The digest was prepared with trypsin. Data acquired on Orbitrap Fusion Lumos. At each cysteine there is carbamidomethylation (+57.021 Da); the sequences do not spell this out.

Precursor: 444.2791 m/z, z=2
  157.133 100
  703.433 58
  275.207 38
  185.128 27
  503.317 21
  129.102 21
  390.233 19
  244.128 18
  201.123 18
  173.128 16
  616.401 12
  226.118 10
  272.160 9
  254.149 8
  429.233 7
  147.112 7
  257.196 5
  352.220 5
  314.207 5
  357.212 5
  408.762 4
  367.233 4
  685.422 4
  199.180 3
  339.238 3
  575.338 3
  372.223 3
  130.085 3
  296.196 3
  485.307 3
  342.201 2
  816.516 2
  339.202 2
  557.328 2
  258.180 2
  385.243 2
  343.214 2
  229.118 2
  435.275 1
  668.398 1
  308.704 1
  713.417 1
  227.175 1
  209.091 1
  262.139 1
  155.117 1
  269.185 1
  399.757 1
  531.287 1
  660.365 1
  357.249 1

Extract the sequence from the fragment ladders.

A precursor at m/z 444.2791 with charge 2+ means a neutral mass of 886.544 Da.

y ions, from the C-terminus, starting at water plus a proton (19.018):
y1 147.112: +128.094 = K
y2 275.207: +128.095 = K
y3 390.233: +115.026 = D
y4 503.317: +113.084 = L/I
y5 616.401: +113.084 = L/I
y6 703.433: +87.032 = S
y7 816.516: +113.083 = L/I
From the last y ion to the whole peptide (MH+): 71.03 = A

b ladder, read from the N-terminal end, beginning with a proton (1.007):
b2 185.128: +184.121 = a gap that fits A + L/I (order open)
b3 272.160: +87.032 = S
b4 385.243: +113.083 = L/I

The spectrum is assigned to ALSLIDKK, calculated mass 886.549 Da. The masses do not tell L from I, so that choice is not read from the ladders.

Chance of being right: 0.99
Peak labels: 157.13: a2, 703.43: y6, 275.21: y2, 185.13: b2, 503.32: y4, 129.10: y1-H2O, 390.23: y3, 244.13: int DK, 201.12: int LS, 173.13: int LS-CO, 616.40: y5, 272.16: b3, 254.15: b3-H2O, 429.23: int SLID, 147.11: y1, 257.20: y2-H2O, 352.22: y6(2+), 314.21: int LSL, 357.21: int IDK, 408.76: y7(2+), 367.23: b4-H2O, 685.42: y6-H2O, 199.18: int LI-CO, 372.22: y3-H2O, 130.09: y1-NH3, 296.20: int LSL-H2O, 485.31: y4-H2O, 342.20: int LID, 816.52: y7, 258.18: y2-NH3, 385.24: b4, 343.21: y6-H2O(2+), 229.12: int ID, 435.28: p-H2O(2+), 308.70: y5(2+), 227.18: int LI, 399.76: y7-H2O(2+), 357.25: a4